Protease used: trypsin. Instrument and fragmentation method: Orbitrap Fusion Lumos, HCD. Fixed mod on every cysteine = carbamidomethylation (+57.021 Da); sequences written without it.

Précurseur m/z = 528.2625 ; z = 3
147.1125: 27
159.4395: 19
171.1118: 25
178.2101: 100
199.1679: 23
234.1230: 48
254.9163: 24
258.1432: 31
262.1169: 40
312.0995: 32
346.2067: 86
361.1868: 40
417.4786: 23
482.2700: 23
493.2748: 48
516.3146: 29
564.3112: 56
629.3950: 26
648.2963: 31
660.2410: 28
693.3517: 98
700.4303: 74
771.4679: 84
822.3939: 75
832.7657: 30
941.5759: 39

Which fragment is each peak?
693.3517 (y6), 346.2067 (y3), 822.3939 (y7), 564.3112 (y5), 234.1230 (a2), 493.2748 (y4), 361.1868 (b3), 262.1169 (b2), 258.1432 (y2-NH3), 648.2963 (b6), 147.1125 (y1), 171.1118 (internal VA)

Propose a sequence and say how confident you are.
NFVAESLEEAFAQK (confidence 0.99)

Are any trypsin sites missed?
No, none.

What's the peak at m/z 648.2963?
Ion b6 is the peak at m/z 648.2963: the first 6 residues (NFVAES), charge 1+.

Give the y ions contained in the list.
y1, y3, y4, y5, y6 and y7.